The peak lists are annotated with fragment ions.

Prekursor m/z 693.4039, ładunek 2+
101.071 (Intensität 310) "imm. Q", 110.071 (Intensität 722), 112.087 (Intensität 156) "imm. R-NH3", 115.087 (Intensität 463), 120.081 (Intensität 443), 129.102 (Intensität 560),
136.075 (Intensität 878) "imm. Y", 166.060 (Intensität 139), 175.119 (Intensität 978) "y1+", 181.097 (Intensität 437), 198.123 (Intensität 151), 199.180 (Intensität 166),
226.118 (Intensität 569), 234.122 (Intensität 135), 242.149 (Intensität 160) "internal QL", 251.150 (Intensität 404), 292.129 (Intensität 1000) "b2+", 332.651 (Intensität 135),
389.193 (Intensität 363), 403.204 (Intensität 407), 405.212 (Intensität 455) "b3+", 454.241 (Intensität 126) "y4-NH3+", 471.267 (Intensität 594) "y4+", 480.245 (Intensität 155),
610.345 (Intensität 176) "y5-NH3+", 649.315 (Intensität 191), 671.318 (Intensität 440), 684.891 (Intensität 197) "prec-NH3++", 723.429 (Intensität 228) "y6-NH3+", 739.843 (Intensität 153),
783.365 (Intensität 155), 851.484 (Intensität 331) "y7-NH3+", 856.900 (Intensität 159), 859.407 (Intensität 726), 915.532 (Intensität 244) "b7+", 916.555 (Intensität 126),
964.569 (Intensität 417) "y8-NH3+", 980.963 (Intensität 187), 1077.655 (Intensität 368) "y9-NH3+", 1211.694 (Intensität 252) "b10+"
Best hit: YQLLQLRPAQR 0.90
Precursor mass error: -0.5 ppm; Bonds covered: 4 of 10; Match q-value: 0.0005; Neutral mass: 1384.793 Da

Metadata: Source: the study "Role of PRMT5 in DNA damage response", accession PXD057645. The sample was obtained from Homo sapiens. The study examines PRMT5, a symmetric arginine dimethyltransferase, and its interacting nuclear and mitochondrial proteins in human cells, and evaluates arginine methylation of these partners. Enzyme: trypsin. For these measurements the instrument was Orbitrap Exploris 240 and fragmentation was done by HCD.